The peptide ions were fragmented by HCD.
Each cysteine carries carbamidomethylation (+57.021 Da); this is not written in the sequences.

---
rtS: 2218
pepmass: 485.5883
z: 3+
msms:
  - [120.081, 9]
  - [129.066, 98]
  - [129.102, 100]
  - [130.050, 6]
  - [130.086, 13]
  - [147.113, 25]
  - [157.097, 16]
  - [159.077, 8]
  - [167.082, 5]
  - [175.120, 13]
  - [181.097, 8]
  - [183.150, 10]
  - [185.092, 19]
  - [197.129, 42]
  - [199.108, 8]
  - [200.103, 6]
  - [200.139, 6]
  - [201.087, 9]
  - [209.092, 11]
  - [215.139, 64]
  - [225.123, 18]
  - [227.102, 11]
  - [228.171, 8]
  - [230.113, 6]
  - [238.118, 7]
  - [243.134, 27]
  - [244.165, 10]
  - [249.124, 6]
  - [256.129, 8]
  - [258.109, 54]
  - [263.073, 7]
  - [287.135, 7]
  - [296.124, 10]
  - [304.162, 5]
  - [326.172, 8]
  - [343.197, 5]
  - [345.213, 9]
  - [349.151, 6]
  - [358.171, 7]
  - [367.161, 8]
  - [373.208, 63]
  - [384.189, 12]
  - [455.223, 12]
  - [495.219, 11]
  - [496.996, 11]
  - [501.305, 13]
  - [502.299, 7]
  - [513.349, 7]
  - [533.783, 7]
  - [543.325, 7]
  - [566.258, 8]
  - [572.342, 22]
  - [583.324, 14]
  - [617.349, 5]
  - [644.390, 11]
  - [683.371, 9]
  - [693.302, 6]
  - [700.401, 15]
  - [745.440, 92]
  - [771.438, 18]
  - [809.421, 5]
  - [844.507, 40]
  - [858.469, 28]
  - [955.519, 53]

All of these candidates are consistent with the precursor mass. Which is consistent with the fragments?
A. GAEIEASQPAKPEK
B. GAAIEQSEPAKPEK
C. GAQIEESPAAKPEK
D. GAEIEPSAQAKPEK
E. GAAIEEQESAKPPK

Option: D; peptide: GAEIEPSAQAKPEK. Compare the matched b and y ions: 7 for A, 6 for B, 5 for C, 10 for D and 4 for E.

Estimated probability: 0.99
Peak annotations:
- 129.066: b2+
- 129.102: y1-H2O+
- 130.086: y1-NH3+
- 147.113: y1+
- 230.113: a3+
- 238.118: internal PSA-H2O
- 256.129: internal PSA
- 258.109: b3+
- 287.135: internal SAQ
- 358.171: internal SAQA
- 373.208: y3+
- 384.189: internal PSAQ
- 455.223: internal PSAQA
- 501.305: y4+
- 533.783: y10-H2O++
- 572.342: y5+
- 583.324: internal PSAQAK
- 683.371: y6-NH3+
- 700.401: y6+
- 771.438: y7+
- 858.469: y8+
- 955.519: y9+